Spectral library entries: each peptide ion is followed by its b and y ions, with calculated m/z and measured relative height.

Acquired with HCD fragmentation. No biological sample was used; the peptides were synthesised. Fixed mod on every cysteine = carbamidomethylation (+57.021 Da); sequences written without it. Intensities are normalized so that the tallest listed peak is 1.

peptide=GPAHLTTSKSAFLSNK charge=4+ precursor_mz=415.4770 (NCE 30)
-----
131.081, 0.09 <y2++>
147.113, 0.44 <y1>
155.081, 0.19 <b2>
226.119, 0.29 <b3>
261.156, 0.34 <y2>
348.188, 1.00 <y3>
363.178, 0.24 <b4>
447.756, 0.17 <y8++>
461.272, 0.63 <y4>
476.262, 0.13 <b5>
478.596, 0.19 <y13+++>
490.762, 0.13 <b10++>
491.272, 0.25 <y9++>
502.275, 0.41 <y14+++>
526.280, 0.12 <b11++>
534.626, 0.09 <y15+++>
541.796, 0.46 <y10++>
577.309, 0.20 <b6>
592.320, 0.32 <y11++>
599.814, 0.17 <b12++>
608.340, 0.31 <y5>
648.862, 0.22 <y12++>
679.377, 0.19 <y6>
765.389, 0.16 <b8>
766.409, 0.50 <y7>
-----

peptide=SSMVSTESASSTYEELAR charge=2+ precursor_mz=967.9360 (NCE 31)
-----
175.119, 0.13 <y1>
246.156, 0.15 <y2>
306.112, 0.47 <b3>
488.283, 0.16 <y4>
492.212, 0.13 <b5>
780.389, 0.15 <y6>
968.468, 0.35 <y8>
1055.500, 0.67 <y9>
1126.537, 0.39 <y10>
1213.570, 0.77 <y11>
1342.612, 0.41 <y12>
1443.660, 0.41 <y13>
1530.692, 1.00 <y14>
-----

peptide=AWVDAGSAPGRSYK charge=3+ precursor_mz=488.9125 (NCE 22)
-----
147.113, 0.01 <y1>
258.124, 0.31 <b2>
354.195, 0.01 <y6++>
357.192, 0.03 <b3>
389.714, 0.01 <y7++>
433.230, 0.01 <y8++>
461.741, 0.05 <y9++>
472.219, 0.01 <b4>
497.259, 0.10 <y10++>
543.256, 0.01 <b5>
554.773, 0.34 <y11++>
604.307, 1.00 <y12++>
697.347, 0.04 <y13++>
707.383, 0.04 <y6>
778.421, 0.01 <y7>
865.453, 0.01 <y8>
922.474, 0.01 <y9>
-----